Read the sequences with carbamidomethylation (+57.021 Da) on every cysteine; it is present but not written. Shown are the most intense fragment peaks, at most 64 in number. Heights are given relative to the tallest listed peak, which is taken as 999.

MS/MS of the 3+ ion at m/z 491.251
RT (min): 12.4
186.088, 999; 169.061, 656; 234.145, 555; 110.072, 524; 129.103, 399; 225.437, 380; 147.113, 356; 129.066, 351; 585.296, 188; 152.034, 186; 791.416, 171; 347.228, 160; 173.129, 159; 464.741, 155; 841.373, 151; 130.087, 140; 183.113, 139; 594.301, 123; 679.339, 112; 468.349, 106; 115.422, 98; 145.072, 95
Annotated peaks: 147.113 y1 +K, 234.145 y2 +S, 347.228 y3 +I, 791.416 y7, 464.741 y8^2 +H, 594.301 y11^2 +TGT, 186.088 b2 +GQ, 129.103 y1-18, 130.087 y1-17, 585.296 y11-18^2, 169.061 b2-17, 110.072 imm(H)
Leading candidate: GQVTGTHLTN(deam)DISK, probability 90%
Modifications: deamidation on N10; Theoretical neutral mass: 1470.7314 Da; Explained intensity: 71%; Bonds covered: 7 of 13; Species: Mus musculus; Precursor neutral mass: 1470.731 Da; Order not fixed by the main ion series: G1-Q2, T4-T6, L8-D11

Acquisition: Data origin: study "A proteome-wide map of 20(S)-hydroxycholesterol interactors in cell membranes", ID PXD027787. The analysed material came from Mus musculus. The sample: strain: NIH3T3; material: cell lysate; extract: biotinylated 20(S)-hydroxycholesterol probe pulldown. The proteins underwent trypsin digestion. Fragment ions were generated by HCD.